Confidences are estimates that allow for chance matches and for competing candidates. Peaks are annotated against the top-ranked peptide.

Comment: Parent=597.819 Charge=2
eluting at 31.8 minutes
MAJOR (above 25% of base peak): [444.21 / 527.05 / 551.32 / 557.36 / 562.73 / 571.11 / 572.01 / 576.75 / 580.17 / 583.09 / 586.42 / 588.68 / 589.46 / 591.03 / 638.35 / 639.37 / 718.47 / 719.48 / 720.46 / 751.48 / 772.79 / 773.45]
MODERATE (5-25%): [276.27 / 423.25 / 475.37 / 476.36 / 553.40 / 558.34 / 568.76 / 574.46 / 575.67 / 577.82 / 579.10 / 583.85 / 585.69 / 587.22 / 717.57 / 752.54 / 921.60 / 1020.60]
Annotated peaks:
- y2, 276.27
- y3, 423.25
- b5, 444.21
- y9²⁺, 527.05
- y4, 551.32
- y10-H2O²⁺, 553.40
- b6, 557.36
- b6+i, 558.34
- precursor-H2O²⁺, 588.68
- y5, 638.35
- y5+i, 639.37
- y6, 751.48
- y6+i, 752.54
- y8, 921.60
- b10, 1020.60
Matches:
  AAMGLLSQFTR: 99%
PTMs: none
Chemical formula: C52H87N15O15S
Calculated mass: 1193.6227 Da
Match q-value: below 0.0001
Protein: Holliday junction branch migration complex subunit RuvA (ruvA, A0ABT5UKV2)
Residues: 85-95
Species: Eubacterium limosum
Neutral mass: 1193.623 Da
Order not fixed by the main ion series: G4-L5

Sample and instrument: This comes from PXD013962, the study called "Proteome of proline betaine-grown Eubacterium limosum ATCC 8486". Source organism: Eubacterium limosum. Recorded for this sample: strain: ATCC 8486; material: cells; medium: defined medium with 50 mM proline betaine; treatment: growth substrate proline betaine. Protease used: trypsin. Instrument used: Orbitrap Fusion. Expect fragment mass errors of up to 0.5 m/z.